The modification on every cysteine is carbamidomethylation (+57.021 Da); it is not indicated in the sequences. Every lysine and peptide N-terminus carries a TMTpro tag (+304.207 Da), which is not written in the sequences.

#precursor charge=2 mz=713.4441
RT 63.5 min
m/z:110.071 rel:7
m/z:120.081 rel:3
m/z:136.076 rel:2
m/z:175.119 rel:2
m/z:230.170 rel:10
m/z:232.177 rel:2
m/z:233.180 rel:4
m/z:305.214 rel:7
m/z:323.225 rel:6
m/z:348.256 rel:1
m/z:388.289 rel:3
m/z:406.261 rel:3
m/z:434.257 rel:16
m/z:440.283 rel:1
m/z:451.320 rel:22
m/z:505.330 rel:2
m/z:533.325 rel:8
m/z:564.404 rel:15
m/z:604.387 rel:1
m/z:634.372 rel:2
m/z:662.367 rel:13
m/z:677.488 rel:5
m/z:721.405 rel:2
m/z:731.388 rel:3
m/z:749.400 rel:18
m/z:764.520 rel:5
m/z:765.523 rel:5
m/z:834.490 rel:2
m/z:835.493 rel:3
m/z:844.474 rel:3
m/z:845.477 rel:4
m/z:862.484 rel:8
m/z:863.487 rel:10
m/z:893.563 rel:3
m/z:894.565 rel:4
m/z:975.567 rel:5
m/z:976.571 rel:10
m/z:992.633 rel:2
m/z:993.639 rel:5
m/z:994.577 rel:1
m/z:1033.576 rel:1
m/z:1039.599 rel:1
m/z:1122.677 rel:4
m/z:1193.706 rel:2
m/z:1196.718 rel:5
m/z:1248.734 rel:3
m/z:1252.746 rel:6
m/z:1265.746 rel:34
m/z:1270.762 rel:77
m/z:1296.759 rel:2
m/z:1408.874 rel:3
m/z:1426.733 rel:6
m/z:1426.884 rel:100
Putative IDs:
  EVESLIK, 95%
Mods: only the fixed ones
Calculated mass: 1424.8736 Da
Matched intensity: 30%
Measured neutral mass: 1424.874 Da
Fragment assignments:
305.214 cleaved tag
406.261 a1
434.257 b1
451.320 y1
505.330 a2
533.325 b2
564.404 y2
634.372 a3
662.367 b3
677.488 y3
721.405 a4
731.388 b4-H2O
749.400 b4
764.520 y4
834.490 a5
844.474 b5-H2O
862.484 b5
893.563 y5
975.567 b6
992.633 y6

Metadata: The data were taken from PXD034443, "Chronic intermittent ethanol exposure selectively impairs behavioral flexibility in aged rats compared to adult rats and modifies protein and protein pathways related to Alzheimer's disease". In terms of species, the sample is from Rattus norvegicus. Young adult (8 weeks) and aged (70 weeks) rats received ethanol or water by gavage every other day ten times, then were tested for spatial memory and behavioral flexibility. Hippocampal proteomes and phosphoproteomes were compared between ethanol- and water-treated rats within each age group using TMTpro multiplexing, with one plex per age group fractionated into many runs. Sample conditions: material: hippocampus; time: young adult (8 weeks old at start); tmt mix: ethanol gavage and water gavage rats; fraction: 24. Digestion protease: trypsin. Tandem mass spectra were obtained on Q Exactive HF.